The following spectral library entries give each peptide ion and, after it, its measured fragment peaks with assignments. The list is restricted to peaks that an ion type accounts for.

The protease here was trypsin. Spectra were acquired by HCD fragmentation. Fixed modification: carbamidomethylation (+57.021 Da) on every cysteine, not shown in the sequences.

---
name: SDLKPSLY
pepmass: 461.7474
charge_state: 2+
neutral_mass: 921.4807
productMz: [182.081, 136.076, 479.250, 298.176, 175.071, 203.066, 628.330, 280.165, 607.344, 741.414, 426.271, 610.318, 720.428]
abundance: [100, 98, 49, 37, 26, 25, 23, 19, 19, 17, 16, 14, 13]
assignment: ["y1", "imm. Y", "y4", "internal PSL", "a2", "b2", "b6", "internal PSL-H2O", "y5", "b7", "internal LKPS", "b6-H2O", "y6"]
ID confidence: very high, 98%